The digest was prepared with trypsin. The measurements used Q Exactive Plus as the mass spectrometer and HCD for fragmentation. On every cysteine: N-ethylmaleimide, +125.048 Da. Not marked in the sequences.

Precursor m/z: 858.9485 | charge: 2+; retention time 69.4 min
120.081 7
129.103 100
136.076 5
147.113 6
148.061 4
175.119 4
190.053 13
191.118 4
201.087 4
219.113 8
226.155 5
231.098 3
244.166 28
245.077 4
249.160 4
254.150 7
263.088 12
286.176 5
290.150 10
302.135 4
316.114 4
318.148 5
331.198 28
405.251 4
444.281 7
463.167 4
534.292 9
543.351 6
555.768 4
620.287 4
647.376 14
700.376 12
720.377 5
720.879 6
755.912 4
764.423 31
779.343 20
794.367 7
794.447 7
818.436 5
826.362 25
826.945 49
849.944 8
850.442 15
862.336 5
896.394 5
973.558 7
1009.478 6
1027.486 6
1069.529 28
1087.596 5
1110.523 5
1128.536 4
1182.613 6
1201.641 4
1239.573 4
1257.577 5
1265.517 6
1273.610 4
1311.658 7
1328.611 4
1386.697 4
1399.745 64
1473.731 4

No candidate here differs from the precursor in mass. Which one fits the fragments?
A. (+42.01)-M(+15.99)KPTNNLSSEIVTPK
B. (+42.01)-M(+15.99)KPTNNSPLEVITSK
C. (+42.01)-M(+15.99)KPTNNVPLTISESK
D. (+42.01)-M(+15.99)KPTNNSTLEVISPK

(+42.01)-M(+15.99)KPTNNSTLEVISPK, listed as D. The number of matched b and y ions is 13 for A, 9 for B, 9 for C and 16 for D.

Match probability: 0.99
Explained peaks:
147.113 y1
244.166 y2
331.198 y3
444.281 y4
543.351 y5
973.558 y9
1087.596 y10
1201.641 y11
1399.745 y13
700.376 y13^2
764.423 y14^2
190.053 b1
318.148 b2
1273.610 b11
1386.697 b12
1473.731 b13
129.103 y1-18
226.155 y2-18
755.912 y14-17^2
254.150 b2-64
1027.486 b9-18
290.150 a2
826.945 precursor-64^2
849.944 precursor-18^2
850.442 precursor-18^2 isotope